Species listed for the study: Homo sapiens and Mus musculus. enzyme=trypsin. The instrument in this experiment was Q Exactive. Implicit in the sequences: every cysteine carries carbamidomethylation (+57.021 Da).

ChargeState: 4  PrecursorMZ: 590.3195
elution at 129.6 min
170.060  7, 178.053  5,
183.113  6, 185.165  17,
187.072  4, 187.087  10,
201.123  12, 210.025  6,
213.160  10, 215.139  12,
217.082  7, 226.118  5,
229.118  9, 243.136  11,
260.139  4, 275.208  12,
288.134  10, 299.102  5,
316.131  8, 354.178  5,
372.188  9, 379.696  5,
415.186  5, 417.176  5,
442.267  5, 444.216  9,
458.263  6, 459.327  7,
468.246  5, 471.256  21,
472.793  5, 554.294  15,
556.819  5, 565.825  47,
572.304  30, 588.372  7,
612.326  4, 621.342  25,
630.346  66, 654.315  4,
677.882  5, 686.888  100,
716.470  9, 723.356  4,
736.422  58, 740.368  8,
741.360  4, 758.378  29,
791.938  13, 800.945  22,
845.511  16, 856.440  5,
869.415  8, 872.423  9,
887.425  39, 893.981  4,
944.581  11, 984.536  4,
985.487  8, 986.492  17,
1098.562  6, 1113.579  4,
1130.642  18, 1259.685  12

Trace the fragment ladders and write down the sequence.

The neutral mass calculated from the precursor m/z 590.3195 and charge 4+ is 2357.249 Da.

Here is the y series, read from the C-terminus and starting from water plus a proton (19.018):
y2 275.208: +256.190 = a gap consistent with K + K
y4 459.327: +184.119 = possibly A + L/I
y5 588.372: +129.045 = E
y6 716.470: +128.098 = K
y7 845.511: +129.041 = E
y8 944.581: +99.070 = V
y(n) 1130.642: +186.061 = possibly W, or A + D, or E + G
y(n) 1259.685: +129.043 = E
Spacing between the final y ion and MH+: 1098.57 = a gap (residues unknown)

Starting from a proton (1.007), the b series reads from the N-terminus:
b(n) 372.188: +371.181 = a gap (residues unknown)
b(n) 471.256: +99.068 = V
b(n) 572.304: +101.048 = T
b(n) 758.378: +186.074 = W
b(n) 887.425: +129.047 = E
b(n) 986.492: +99.067 = V

Joining the ladders at b 986.492 and y 1259.685: 113.09 = L/I

Together the steps give <gap 371.181>VTWEVLE<gap 186.061>VEKE<gap 184.119><gap 256.190>, with each open stretch written as its mass. L = Leu or Ile.

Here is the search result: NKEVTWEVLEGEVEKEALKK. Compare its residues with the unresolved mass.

Gap 371.181 -> NKE (371.180)
Gap 186.061 -> GE (186.064)
Gap 184.119 -> AL (184.121)
Gap 256.190 -> KK (256.190)
Peptide mass: 2357.248 Da (calculated).

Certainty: very high
Ions assigned:
m/z 686.888: y12++
m/z 630.346: y11++
m/z 736.422: y13++
m/z 565.825: y10++
m/z 887.425: b7
m/z 572.304: b5
m/z 758.378: b6
m/z 621.342: y11-H2O++
m/z 800.945: y14++
m/z 471.256: b4
m/z 1130.642: y10
m/z 185.165: int. VL-CO
m/z 986.492: b8
m/z 845.511: y7
m/z 554.294: b5-H2O
m/z 791.938: y14-H2O++
m/z 215.139: int. LE-CO
m/z 275.208: y2
m/z 201.123: int. VT
m/z 1259.685: y11
m/z 944.581: y8
m/z 243.136: int. LE
m/z 288.134: int. TW
m/z 213.160: int. VL
m/z 229.118: int. EV
m/z 716.470: y6
m/z 444.216: b7++
m/z 372.188: b3
m/z 316.131: int. WE
m/z 740.368: b6-H2O
m/z 869.415: b7-H2O
m/z 588.372: y5
m/z 459.327: y4
m/z 183.113: int. VT-H2O
m/z 458.263: y12+++
m/z 379.696: b6++
m/z 677.882: y12-H2O++
m/z 472.793: y8++
m/z 556.819: y10-H2O++
m/z 417.176: int. TWE
m/z 354.178: b3-H2O
m/z 226.118: b2-NH3
m/z 442.267: int. KEAL
m/z 260.139: int. TW-CO
m/z 893.981: y15++
m/z 741.360: b6-NH3
m/z 187.072: int. EG